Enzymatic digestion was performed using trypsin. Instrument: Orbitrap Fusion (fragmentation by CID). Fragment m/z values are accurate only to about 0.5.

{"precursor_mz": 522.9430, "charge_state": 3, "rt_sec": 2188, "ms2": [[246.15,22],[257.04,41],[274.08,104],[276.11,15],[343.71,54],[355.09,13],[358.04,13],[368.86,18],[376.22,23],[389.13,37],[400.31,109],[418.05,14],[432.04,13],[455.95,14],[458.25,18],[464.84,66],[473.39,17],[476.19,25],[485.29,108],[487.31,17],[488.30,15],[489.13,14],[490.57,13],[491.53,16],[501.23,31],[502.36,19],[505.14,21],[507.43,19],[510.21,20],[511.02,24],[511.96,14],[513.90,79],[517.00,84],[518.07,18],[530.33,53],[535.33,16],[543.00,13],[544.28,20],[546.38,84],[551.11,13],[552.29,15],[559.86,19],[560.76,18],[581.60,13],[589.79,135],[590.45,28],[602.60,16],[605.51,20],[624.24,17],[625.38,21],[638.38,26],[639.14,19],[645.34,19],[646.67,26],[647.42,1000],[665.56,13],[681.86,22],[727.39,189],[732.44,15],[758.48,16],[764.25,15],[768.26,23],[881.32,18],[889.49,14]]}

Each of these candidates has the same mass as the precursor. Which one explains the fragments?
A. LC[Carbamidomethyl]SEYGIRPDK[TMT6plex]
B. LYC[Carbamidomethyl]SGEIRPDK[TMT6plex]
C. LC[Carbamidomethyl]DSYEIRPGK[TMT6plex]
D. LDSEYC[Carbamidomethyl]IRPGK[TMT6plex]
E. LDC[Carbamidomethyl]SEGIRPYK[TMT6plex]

C. Per candidate, the matched b and y ions number 8 for A, 6 for B, 15 for C, 7 for D and 7 for E.

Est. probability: 0.99
Identified fragments:
y1 376.22
y3 530.33
y4++ 343.71
y5++ 400.31
y6++ 464.84
y7++ 546.38
y8++ 589.79
y9++ 647.42
y10++ 727.39
y10+++ 485.29
b2 274.08
b3 389.13
b4 476.19
b6 768.26
y9-H2O++ 638.38
b8-H2O++ 510.21
a2 246.15
precursor-H2O+++ 517.00